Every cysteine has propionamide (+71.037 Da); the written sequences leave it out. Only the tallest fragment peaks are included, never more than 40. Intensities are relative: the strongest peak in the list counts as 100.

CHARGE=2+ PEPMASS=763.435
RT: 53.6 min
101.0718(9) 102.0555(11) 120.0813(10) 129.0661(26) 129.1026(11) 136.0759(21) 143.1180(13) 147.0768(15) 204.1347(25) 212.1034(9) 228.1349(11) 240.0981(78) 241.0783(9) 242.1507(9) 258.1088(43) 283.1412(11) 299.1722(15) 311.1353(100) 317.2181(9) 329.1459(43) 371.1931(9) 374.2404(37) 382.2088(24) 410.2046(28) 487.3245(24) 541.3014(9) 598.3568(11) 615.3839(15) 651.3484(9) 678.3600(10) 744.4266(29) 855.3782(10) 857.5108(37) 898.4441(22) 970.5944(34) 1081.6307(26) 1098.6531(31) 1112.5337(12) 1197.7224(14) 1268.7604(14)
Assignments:
* 204.1347 = y2
* 317.2181 = y3
* 374.2404 = y4
* 487.3245 = y5
* 615.3839 = y6
* 744.4266 = y7
* 857.5108 = y8
* 970.5944 = y9
* 1098.6531 = y10
* 1197.7224 = y11
* 1268.7604 = y12
* 258.1088 = b2
* 329.1459 = b3
* 129.1026 = y1-18
* 598.3568 = y6-17
* 1081.6307 = y10-17
* 240.0981 = b2-18
* 311.1353 = b3-18
* 410.2046 = b4-18
* 651.3484 = b6-18
* 102.0555 = a1
* 228.1349 = int. VQ
* 242.1507 = int. QL
* 299.1722 = int. QAV
* 371.1931 = int. LEQ
* 101.0718 = imm. Q
Assignment: EQAVQLLEQLGLGK (confident)
PTMs: none
Calculated monoisotopic mass: 1524.8512 Da
Measured neutral mass: 1524.855 Da
Order not shown by the fragments: E1-Q2, G13-K14
Another precursor seems to contribute: VWPHGDYPLIDVGYFELNR (3+, m/z 764.05): y5 678.3600, b7 855.3782, y7 898.4441, y9 1112.5337

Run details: Protease: trypsin. Acquisition was done on Q Exactive.